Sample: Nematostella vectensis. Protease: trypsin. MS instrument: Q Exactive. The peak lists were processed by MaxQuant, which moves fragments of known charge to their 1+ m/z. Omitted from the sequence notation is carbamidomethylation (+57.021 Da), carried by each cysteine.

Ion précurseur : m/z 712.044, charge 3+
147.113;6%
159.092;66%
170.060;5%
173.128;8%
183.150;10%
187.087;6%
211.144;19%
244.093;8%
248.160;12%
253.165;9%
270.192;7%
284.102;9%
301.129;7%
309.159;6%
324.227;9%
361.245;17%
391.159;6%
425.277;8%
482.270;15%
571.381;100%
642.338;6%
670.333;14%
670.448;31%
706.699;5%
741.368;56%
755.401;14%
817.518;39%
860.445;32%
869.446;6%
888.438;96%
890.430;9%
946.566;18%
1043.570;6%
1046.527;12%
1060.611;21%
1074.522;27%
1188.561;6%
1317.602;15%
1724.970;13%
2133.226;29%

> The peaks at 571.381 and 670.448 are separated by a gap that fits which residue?
A gap of 99.067 fits valine (V), residue mass 99.068.

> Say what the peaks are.
147.113 = y1 +K, 248.160 = y2 +T, 361.245 = y3 +L, 571.381 = y5 +PL, 670.448 = y6 +V, 817.518 = y7 +F, 946.566 = y8 +E, 1060.611 = y9 +N, 270.192 = b2 +LR, 482.270 = b4 +PD, 670.333 = b6 +GM, 741.368 = b7 +A, 888.438 = b8 +F, 1074.522 = b9 +W, 1188.561 = b10 +N, 1317.602 = b11 +E, 1043.570 = y9-NH3, 253.165 = b2-NH3, 642.338 = a6, 860.445 = a8, 1046.527 = a9, 183.150 = internal-PL-CO, 211.144 = internal-PL, 244.093 = internal-NE, 301.129 = internal-WN, 324.227 = internal-PLL, 391.159 = internal-NEF, 425.277 = internal-PLLT, 159.092 = W immonium

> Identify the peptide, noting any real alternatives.
LRPDGMAFWNEFVPLLTK [0.99]